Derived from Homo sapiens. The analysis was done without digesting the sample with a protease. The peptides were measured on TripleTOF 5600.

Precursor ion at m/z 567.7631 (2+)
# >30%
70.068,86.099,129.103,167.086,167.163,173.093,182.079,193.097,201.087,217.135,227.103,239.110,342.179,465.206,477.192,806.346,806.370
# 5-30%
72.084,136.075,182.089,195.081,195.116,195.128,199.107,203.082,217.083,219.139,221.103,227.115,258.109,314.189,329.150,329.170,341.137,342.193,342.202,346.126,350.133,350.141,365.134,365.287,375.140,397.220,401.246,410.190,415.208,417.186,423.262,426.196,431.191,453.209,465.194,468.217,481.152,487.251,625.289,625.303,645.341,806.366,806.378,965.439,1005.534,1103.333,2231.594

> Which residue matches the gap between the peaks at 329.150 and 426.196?
The distance between the peaks is 97.046, which fits the residue mass of proline (P), 97.053.

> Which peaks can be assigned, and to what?
* 182.08 = y1 +Y
* 465.19 = y4 +PEG
* 806.37 = y7 +PPF
* 201.09 = b2 +AE
* 329.15 = b3 +Q
* 426.20 = b4 +P
* 350.13 = y3-18
* 173.09 = a2
* 342.18 = internal PPF
* 431.19 = internal FPEG
* 70.07 = immonium P
* 136.08 = immonium Y

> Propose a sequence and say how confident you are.
1. AEQPPFPEGY (98%)

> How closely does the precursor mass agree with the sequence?
The theoretical value, m/z 567.7587, yields a relative error of +7.7 ppm.

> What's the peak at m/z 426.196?
m/z 426.196 = b4; the first 4 residues (AEQP), charge 1+.

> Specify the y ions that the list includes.
y1, y4 and y7.

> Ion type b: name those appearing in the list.
b2, b3 and b4.